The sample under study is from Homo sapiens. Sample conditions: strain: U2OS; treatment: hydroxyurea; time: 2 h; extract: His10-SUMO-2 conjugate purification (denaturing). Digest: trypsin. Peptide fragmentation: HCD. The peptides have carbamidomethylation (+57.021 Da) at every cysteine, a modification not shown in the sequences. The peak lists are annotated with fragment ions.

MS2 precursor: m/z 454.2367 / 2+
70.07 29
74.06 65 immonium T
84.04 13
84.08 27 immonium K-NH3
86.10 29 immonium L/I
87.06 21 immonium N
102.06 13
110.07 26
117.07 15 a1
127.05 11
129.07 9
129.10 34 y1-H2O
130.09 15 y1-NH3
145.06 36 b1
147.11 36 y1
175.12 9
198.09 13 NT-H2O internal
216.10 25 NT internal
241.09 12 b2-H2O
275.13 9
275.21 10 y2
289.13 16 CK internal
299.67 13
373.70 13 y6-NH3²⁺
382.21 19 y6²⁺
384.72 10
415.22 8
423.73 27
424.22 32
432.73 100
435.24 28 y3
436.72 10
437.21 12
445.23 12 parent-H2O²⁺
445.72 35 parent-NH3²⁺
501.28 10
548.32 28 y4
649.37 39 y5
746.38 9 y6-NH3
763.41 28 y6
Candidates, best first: {"[Carbamyl]-TNTICKK": "99%"}
Intensity explained: 62%
Observed mass: 906.459 Da